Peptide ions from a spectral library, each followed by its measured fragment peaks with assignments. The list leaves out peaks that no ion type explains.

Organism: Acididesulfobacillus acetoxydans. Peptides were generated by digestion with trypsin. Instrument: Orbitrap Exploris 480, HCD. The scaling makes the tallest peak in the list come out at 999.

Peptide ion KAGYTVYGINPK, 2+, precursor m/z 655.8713
(101.108) 111 <a1>
(129.103) 999 <y1-H2O>
(136.077) 75 <immonium Y>
(147.114) 95 <y1>
(183.114) 49 <b2-NH3>
(200.140) 114 <b2>
(226.156) 146 <y2-H2O>
(244.167) 655 <y2>
(257.162) 42 <b3>
(341.184) 152 <y3-NH3>
(358.210) 254 <y3>
(392.229) 65 <a4>
(403.202) 53 <b4-NH3>
(420.226) 123 <b4>
(448.222) 43 <int. YGIN>
(503.261) 44 <b5-H2O>
(521.278) 72 <b5>
(528.317) 149 <y5>
(620.342) 134 <b6>
(647.347) 281 <precursor-NH3++>
(691.382) 301 <y6>
(783.411) 108 <b7>
(790.452) 228 <y7>
(840.427) 151 <b8>
(891.500) 369 <y8>
(953.514) 212 <b9>
(1050.535) 52 <b10-NH3>
(1054.574) 93 <y9>
(1067.555) 439 <b10>
(1111.584) 607 <y10>
(1182.623) 540 <y11>
Confidence in the match: high, 90%

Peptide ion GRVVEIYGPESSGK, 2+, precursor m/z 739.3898
(101.108) 105 <immonium K>
(129.103) 999 <y1-H2O>
(130.087) 98 <y1-NH3>
(136.077) 87 <immonium Y>
(147.113) 235 <y1>
(186.125) 56 <y2-H2O>
(197.103) 67 <b2-NH3>
(204.136) 233 <y2>
(291.169) 150 <y3>
(378.201) 246 <y4>
(541.310) 140 <b5>
(604.297) 116 <y6>
(654.395) 167 <b6>
(661.318) 219 <y7>
(730.384) 213 <precursor-H2O++>
(817.461) 286 <b7>
(824.382) 146 <y8>
(874.483) 265 <b8>
(937.471) 94 <y9>
(1072.582) 58 <a10>
(1100.580) 256 <b10>
(1246.655) 57 <a12>
(1274.641) 133 <b12>
(1331.670) 100 <b13>
Confidence in the match: very high, 99%

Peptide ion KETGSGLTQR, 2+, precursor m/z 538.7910
(101.108) 40 <a1>
(102.055) 15 <immonium E>
(159.077) 15 <int. TG>
(175.120) 86 <y1>
(240.136) 255 <b2-H2O>
(241.121) 48 <b2-NH3>
(258.146) 107 <b2>
(286.153) 18 <y2-NH3>
(359.192) 23 <b3>
(387.198) 19 <y3-NH3>
(401.214) 17 <y8-H2O++>
(404.229) 52 <y3>
(517.312) 18 <y4>
(529.785) 214 <precursor-H2O++>
(530.281) 251 <precursor-NH3++>
(574.335) 98 <y5>
(661.370) 78 <y6>
(718.389) 247 <y7>
(801.424) 50 <y8-H2O>
(819.436) 999 <y8>
(930.473) 92 <y9-H2O>
(948.480) 617 <y9>
Confidence in the match: very high, 99%